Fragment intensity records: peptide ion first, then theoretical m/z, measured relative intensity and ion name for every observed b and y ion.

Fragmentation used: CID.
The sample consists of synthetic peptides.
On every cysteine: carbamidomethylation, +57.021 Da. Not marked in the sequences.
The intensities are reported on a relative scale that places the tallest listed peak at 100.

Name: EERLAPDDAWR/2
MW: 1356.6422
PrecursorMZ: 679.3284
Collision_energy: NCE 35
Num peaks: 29
259.092 2 b2
300.161 1 b5(2+)
331.648 1 y5(2+)
348.687 1 b6(2+)
361.198 2 y2
380.175 5 y6(2+)
406.201 1 b7(2+)
415.194 6 b3
432.235 61 y3
463.714 1 b8(2+)
472.235 1 y8(2+)
499.233 2 b9(2+)
528.278 3 b4
547.262 48 y4
550.286 35 y9(2+)
592.273 2 b10(2+)
599.315 7 b5
614.807 100 y10(2+)
662.289 10 y5
696.367 1 b6
759.342 18 y6
811.394 41 b7
830.379 11 y7
926.421 58 b8
943.463 9 y8
997.458 8 b9
1099.564 2 y9
1183.538 8 b10
1228.607 1 y10

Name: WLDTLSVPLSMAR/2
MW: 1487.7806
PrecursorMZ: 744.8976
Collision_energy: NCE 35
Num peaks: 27
246.156 1 y2
300.171 6 b2
377.197 2 y3
387.221 1 y7(2+)
415.198 8 b3
464.229 3 y4
487.279 1 y9(2+)
516.245 9 b4
537.802 1 y10(2+)
577.313 1 y5
595.316 2 y11(2+)
629.329 32 b5
651.858 1 y12(2+)
674.365 100 y6
716.361 37 b6
773.434 22 y7
815.430 20 b7
860.466 80 y8
912.483 1 b8
973.550 13 y9
1025.567 1 b9
1074.598 8 y10
1112.599 1 b10
1189.625 22 y11
1243.639 1 b11
1302.709 1 y12
1314.676 1 b12

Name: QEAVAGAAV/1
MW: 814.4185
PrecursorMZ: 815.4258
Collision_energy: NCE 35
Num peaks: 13
258.108 1 b2
260.160 1 y3
317.182 1 y4
329.146 7 b3
388.219 8 y5
428.214 13 b4
487.287 7 y6
499.251 19 b5
556.273 8 b6
558.325 6 y7
627.310 66 b7
687.367 1 y8
698.347 100 b8

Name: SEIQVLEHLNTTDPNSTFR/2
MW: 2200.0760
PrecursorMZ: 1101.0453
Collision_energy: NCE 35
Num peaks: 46
322.187 1 y2
330.166 1 b3
423.235 1 y3
458.225 1 b4
510.267 1 y4
557.293 2 b5
582.306 1 b10(2+)
624.310 1 y5
633.310 1 y11(2+)
670.377 2 b6
683.354 1 b12(2+)
701.839 2 y12(2+)
721.363 100 y6
766.360 1 y13(2+)
789.394 1 b14(2+)
799.420 3 b7
822.902 2 y14(2+)
836.390 6 y7
846.415 1 b15(2+)
872.437 3 y15(2+)
889.931 1 b16(2+)
936.466 12 y16(2+)
936.479 12 b8
937.437 10 y8
940.455 1 b17(2+)
993.008 9 y17(2+)
1013.989 1 b18(2+)
1038.485 8 y9
1049.563 16 b9
1057.529 2 y18(2+)
1152.528 18 y10
1163.605 7 b10
1264.653 5 b11
1265.612 16 y11
1365.701 1 b12
1402.671 25 y12
1480.728 59 b13
1531.714 9 y13
1577.781 1 b14
1644.798 8 y14
1691.823 1 b15
1743.866 1 y15
1778.856 1 b16
1871.925 1 y16
1879.903 1 b17
1985.009 1 y17

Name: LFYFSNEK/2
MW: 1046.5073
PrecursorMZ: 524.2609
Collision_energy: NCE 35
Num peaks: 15
239.119 1 y4(2+)
261.160 25 b2
276.155 1 y2
390.198 2 y3
394.185 4 y6(2+)
424.223 8 b3
467.719 1 y7(2+)
477.230 8 y4
571.292 2 b4
624.299 21 y5
658.324 1 b5
772.366 1 b6
787.362 100 y6
901.409 1 b7
934.430 4 y7

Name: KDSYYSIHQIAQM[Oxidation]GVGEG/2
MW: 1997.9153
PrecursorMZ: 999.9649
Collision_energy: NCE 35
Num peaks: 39
331.161 1 b3
361.172 2 y4
418.193 3 y5
494.225 3 b4
565.229 11 y6
618.306 3 b10(2+)
628.309 2 y12(2+)
653.825 2 b11(2+)
657.288 11 b5
693.287 11 y7
717.854 4 b12(2+)
744.320 8 b6
753.356 1 y14(2+)
764.324 18 y8
791.372 14 b13(2+)
819.883 17 b14(2+)
857.404 43 b7
869.417 100 b15(2+)
877.408 11 y9
878.404 7 y16(2+)
897.928 15 b16(2+)
962.449 53 b17(2+)
994.463 1 b8
1005.467 2 y10
1122.521 32 b9
1142.526 48 y11
1235.605 70 b10
1255.610 7 y12
1306.643 38 b11
1342.642 17 y13
1434.701 25 b12
1505.705 6 y14
1581.737 7 b13
1638.758 1 b14
1668.769 2 y15
1737.827 1 b15
1755.801 5 y16
1794.848 1 b16
1870.828 1 y17

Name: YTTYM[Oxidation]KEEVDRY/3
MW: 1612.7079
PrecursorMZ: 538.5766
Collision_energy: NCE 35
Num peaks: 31
182.081 1 y1
227.108 1 y3(2+)
265.118 8 b2
276.642 1 y4(2+)
338.182 2 y2
341.164 1 y5(2+)
366.166 1 b3
402.683 1 b6(2+)
405.685 1 y6(2+)
453.209 5 y3
467.205 3 b7(2+)
469.733 1 y7(2+)
529.229 1 b4
531.726 1 b8(2+)
543.250 2 y8(2+)
552.278 5 y4
581.260 1 b9(2+)
624.782 10 y9(2+)
638.774 1 b10(2+)
675.306 100 y10(2+)
681.320 4 y5
716.824 2 b11(2+)
725.830 17 y11(2+)
804.360 1 b6
810.363 1 y6
933.402 1 b7
938.458 1 y7
1062.445 1 b8
1085.493 1 y8
1161.513 1 b9
1248.557 1 y9

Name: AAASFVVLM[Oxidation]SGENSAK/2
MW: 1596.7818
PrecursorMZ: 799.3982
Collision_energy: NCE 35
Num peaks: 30
301.151 2 b4
305.182 9 y3
419.225 18 y4
420.182 5 y8(2+)
448.219 8 b5
476.724 4 y9(2+)
526.258 1 y10(2+)
547.287 22 b6
548.267 19 y5
575.792 9 y11(2+)
605.289 45 y6
646.356 34 b7
649.326 6 y12(2+)
692.321 62 y7
728.361 5 y14(2+)
759.440 32 b8
839.356 83 y8
906.475 45 b9
952.440 100 y9
993.507 30 b10
1050.529 10 b11
1051.509 70 y10
1150.577 34 y11
1179.571 24 b12
1293.614 23 b13
1297.646 9 y12
1380.646 20 b14
1384.678 3 y13
1451.683 16 b15
1455.715 1 y14

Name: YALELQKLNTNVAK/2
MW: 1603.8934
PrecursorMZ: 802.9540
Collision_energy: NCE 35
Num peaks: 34
235.108 7 b2
317.218 6 y3
348.192 11 b3
380.222 1 y7(2+)
431.261 14 y4
444.269 2 y8(2+)
477.234 32 b4
532.309 21 y5
537.303 2 b9(2+)
564.840 12 y10(2+)
587.827 5 b10(2+)
590.318 17 b5
629.362 34 y11(2+)
644.848 6 b11(2+)
646.352 58 y6
685.904 94 y12(2+)
694.383 25 b12(2+)
718.377 24 b6
721.422 28 y13(2+)
729.901 7 b13(2+)
759.436 100 y7
846.472 13 b7
887.531 80 y8
959.556 41 b8
1015.589 73 y9
1073.599 16 b9
1128.674 57 y10
1174.647 11 b10
1257.716 20 y11
1288.690 10 b11
1370.800 12 y12
1387.758 27 b12
1441.837 5 y13
1458.795 13 b13

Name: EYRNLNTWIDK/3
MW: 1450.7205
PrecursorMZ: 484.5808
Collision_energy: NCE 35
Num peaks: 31
147.113 5 y1
188.116 1 y3(2+)
225.111 1 b3(2+)
262.140 17 y2
281.155 7 y4(2+)
282.132 1 b4(2+)
293.113 1 b2
331.679 26 y5(2+)
338.674 10 b5(2+)
375.224 52 y3
388.701 15 y6(2+)
395.696 12 b6(2+)
445.243 23 y7(2+)
446.220 12 b7(2+)
449.214 11 b3
502.264 2 y8(2+)
539.259 5 b8(2+)
561.303 68 y4
563.257 7 b4
580.315 15 y9(2+)
595.801 4 b9(2+)
653.315 8 b10(2+)
661.846 12 y10(2+)
662.351 100 y5
676.341 8 b5
776.394 45 y6
790.384 3 b6
889.478 1 y7
891.432 1 b7
1003.521 1 y8
1077.511 1 b8

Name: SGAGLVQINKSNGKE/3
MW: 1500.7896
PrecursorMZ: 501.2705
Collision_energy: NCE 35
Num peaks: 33
145.061 4 b2
148.060 5 y1
216.098 10 b3
224.114 1 y4(2+)
273.119 5 b4
276.155 1 y2
331.677 3 y6(2+)
333.177 2 y3
386.203 27 b5
388.698 4 y7(2+)
445.241 10 y8(2+)
485.272 11 b6
509.270 9 y9(2+)
528.296 1 b11(2+)
534.252 7 y5
558.804 76 y10(2+)
585.317 4 b12(2+)
613.330 7 b7
613.828 7 b13(2+)
615.346 38 y11(2+)
643.857 100 y12(2+)
662.347 2 y6
677.875 70 b14(2+)
679.375 89 y13(2+)
707.886 29 y14(2+)
726.414 2 b8
776.390 2 y7
840.457 1 b9
889.474 2 y8
968.552 1 b10
1017.532 1 y9
1169.627 1 b12
1226.649 1 b13

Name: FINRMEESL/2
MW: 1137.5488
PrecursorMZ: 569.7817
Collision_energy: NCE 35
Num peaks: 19
219.134 30 y2
261.160 14 b2
266.156 1 b4(2+)
348.177 10 y3
375.203 2 b3
396.197 2 b6(2+)
460.718 11 b7(2+)
477.219 7 y4
496.247 4 y8(2+)
504.234 100 b8(2+)
531.304 13 b4
608.260 6 y5
662.344 18 b5
764.361 4 y6
791.387 44 b6
878.404 45 y7
920.429 65 b7
991.488 1 y8
1007.461 22 b8

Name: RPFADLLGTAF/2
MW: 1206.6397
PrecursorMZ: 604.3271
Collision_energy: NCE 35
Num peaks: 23
237.123 23 y2
254.161 4 b2
294.150 1 b5(2+)
338.171 3 y3
395.193 11 y4
401.230 1 b3
407.235 3 b7(2+)
435.745 5 b8(2+)
472.267 6 b4
486.269 60 b9(2+)
508.277 19 y5
521.788 100 b10(2+)
587.294 4 b5
621.361 2 y6
700.378 12 b6
736.388 2 y7
807.425 1 y8
813.462 38 b7
870.483 13 b8
954.493 6 y9
971.531 46 b9
1042.568 24 b10
1051.546 1 y10

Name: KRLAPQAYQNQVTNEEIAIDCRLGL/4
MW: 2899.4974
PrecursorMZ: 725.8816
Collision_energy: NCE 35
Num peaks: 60
255.829 1 b7(3+)
283.692 1 b5(2+)
285.203 1 b2
302.207 3 y3
309.673 1 y5(2+)
310.184 1 b8(3+)
347.722 1 b6(2+)
367.187 3 y6(2+)
383.240 1 b7(2+)
390.884 1 b10(3+)
423.729 9 y7(2+)
458.309 7 y4
459.247 9 y8(2+)
464.772 2 b8(2+)
469.325 1 b4
515.789 5 y9(2+)
528.801 2 b9(2+)
566.377 1 b5
580.311 1 y10(2+)
581.304 4 b15(3+)
585.823 1 b10(2+)
618.339 30 y5
624.318 22 b16(3+)
644.832 1 y11(2+)
649.852 2 b11(2+)
685.692 77 b18(3+)
694.436 2 b6
699.386 7 b12(2+)
701.853 2 y12(2+)
733.366 40 y6
749.910 2 b13(2+)
761.729 16 b20(3+)
765.473 1 b7
801.911 1 y14(2+)
806.931 1 b14(2+)
815.073 5 b21(3+)
846.450 33 y7
867.106 36 b22(3+)
871.453 6 b15(2+)
904.801 100 b23(3+)
917.487 25 y8
923.808 79 b24(3+)
924.808 18 y24(3+)
928.536 2 b8
935.974 51 b16(2+)
986.991 4 y17(2+)
992.516 39 b17(2+)
1028.035 68 b18(2+)
1030.571 4 y9
1056.595 1 b9
1068.523 1 y18(2+)
1084.577 5 b19(2+)
1142.090 2 b20(2+)
1159.614 1 y10
1170.638 1 b10
1222.105 1 b21(2+)
1298.696 1 b11
1300.156 1 b22(2+)
1356.698 1 b23(2+)
1402.699 1 y12